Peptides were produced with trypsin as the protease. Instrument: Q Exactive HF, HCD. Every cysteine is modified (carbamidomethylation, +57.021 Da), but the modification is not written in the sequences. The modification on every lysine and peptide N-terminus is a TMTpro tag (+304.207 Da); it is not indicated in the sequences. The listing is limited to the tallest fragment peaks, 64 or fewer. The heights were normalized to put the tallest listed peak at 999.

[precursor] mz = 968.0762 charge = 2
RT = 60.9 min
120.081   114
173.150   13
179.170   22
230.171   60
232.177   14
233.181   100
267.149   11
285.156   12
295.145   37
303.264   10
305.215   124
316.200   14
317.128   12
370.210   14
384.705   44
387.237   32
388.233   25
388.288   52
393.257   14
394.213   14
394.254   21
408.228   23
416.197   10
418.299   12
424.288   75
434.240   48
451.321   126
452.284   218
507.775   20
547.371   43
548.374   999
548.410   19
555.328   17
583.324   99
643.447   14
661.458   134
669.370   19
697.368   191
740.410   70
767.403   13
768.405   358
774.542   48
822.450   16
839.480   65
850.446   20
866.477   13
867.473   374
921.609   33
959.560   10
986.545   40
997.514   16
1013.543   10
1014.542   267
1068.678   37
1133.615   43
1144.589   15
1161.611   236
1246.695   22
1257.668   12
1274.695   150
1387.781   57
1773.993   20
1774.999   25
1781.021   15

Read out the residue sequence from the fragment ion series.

At charge 2+, a precursor m/z of 968.0762 gives a neutral mass of 1934.138 Da.

In the y series, reading runs from the C-terminus and begins at water plus a proton (19.018):
y1 451.321: +432.303 = K(+304.21)
y2 548.374: +97.053 = P
y3 661.458: +113.084 = L/I
y4 774.542: +113.084 = L/I
y5 921.609: +147.067 = F
y6 1068.678: +147.069 = F
What remains between the final y ion and the whole peptide (MH+)? 866.47 = an unresolved gap

b series, N-terminal residue first, counted from a proton (1.007):
b1 452.284: +451.277 = F with the terminal +304.21
b2 583.324: +131.040 = M
b3 697.368: +114.044 = N
b4 768.405: +71.037 = A
b5 867.473: +99.068 = V
b6 1014.542: +147.069 = F
b7 1161.611: +147.069 = F
b8 1274.695: +113.084 = L/I
b9 1387.781: +113.086 = L/I
Delta (MH+ - H2O - last b): 529.35 = a gap that fits K(+304.21) + P (order open)

Match: FMNAVFFLLPK, calculated mass 1934.135 Da. The ladders do not distinguish L from I.

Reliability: near certain
Assignments: 120.081 (Imm-F) | 267.149 (FF-CO internal) | 285.156 (NAV internal) | 295.145 (FF internal) | 305.215 (cleaved tag) | 317.128 (MNA internal) | 394.213 (VFF internal) | 408.228 (FFL internal) | 416.197 (MNAV internal) | 424.288 (a1) | 451.321 (y1) | 452.284 (b1) | 548.374 (y2) | 555.328 (a2) | 583.324 (b2) | 643.447 (y3-H2O) | 661.458 (y3) | 669.370 (a3) | 697.368 (b3) | 740.410 (a4) | 768.405 (b4) | 774.542 (y4) | 839.480 (a5) | 850.446 (b5-NH3) | 867.473 (b5) | 921.609 (y5) | 959.560 (parent-NH3(2+)) | 986.545 (a6) | 997.514 (b6-NH3) | 1014.542 (b6) | 1068.678 (y6) | 1133.615 (a7) | 1144.589 (b7-NH3) | 1161.611 (b7) | 1246.695 (a8) | 1257.668 (b8-NH3) | 1274.695 (b8) | 1387.781 (b9)